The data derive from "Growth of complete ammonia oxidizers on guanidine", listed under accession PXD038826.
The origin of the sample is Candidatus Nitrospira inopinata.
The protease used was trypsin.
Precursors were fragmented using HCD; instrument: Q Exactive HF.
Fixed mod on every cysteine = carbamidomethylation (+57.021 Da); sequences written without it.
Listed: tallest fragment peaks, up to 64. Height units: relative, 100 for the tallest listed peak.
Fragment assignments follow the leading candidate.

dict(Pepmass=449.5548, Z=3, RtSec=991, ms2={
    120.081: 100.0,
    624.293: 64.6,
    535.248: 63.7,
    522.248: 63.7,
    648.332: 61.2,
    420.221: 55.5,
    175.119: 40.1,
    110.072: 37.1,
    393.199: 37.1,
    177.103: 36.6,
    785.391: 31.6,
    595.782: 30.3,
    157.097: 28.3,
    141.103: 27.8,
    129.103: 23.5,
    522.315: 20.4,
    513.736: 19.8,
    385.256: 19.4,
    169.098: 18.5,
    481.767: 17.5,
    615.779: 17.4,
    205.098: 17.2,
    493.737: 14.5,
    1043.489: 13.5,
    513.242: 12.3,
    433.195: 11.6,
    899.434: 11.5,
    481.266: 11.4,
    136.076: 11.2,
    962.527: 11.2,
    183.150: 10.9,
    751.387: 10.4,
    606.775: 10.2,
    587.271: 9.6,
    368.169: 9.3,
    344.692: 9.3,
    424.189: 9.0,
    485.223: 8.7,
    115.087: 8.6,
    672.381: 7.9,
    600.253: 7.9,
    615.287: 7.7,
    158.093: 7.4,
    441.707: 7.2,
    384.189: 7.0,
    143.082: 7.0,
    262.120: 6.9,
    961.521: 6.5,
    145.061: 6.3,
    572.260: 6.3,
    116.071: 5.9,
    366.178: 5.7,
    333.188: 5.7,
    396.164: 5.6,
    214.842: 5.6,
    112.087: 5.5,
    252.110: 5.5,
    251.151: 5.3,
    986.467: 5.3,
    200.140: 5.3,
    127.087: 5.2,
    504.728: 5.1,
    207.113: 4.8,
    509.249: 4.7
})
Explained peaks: 110.072 -> imm(H) | 112.087 -> imm(R-NH3) | 120.081 -> imm(F) | 129.103 -> a2 | 145.061 -> int GS | 157.097 -> b2 | 158.093 -> y1-NH3 | 175.119 -> y1 | 177.103 -> int GF-CO | 205.098 -> int GF | 251.151 -> int HL | 252.110 -> int NH | 262.120 -> int GFG | 333.188 -> y3 | 366.178 -> int HLD | 393.199 -> y7 2+ | 396.164 -> int GSNH | 420.221 -> y4 | 441.707 -> y8-NH3 2+ | 485.223 -> y9-NH3 2+ | 493.737 -> y9 2+ | 513.242 -> y10-H2O 2+ | 513.736 -> y10-NH3 2+ | 522.248 -> y10 2+ | 535.248 -> y5 | 587.271 -> y11-NH3 2+ | 595.782 -> y11 2+ | 615.287 -> y12-H2O 2+ | 615.779 -> y12-NH3 2+ | 624.293 -> y12 2+ | 648.332 -> y6 | 785.391 -> y7 | 899.434 -> y8 | 986.467 -> y9 | 1043.489 -> y10
First choice: VGFGSNHLDSSAR
Est. probability: 0.99
Next best: none
Molecular formula: C56H87N19O20
Monoisotopic mass: 1345.6375 Da
Mass error: +3.8 ppm
Matched intensity: 75%
Species: Candidatus Nitrospira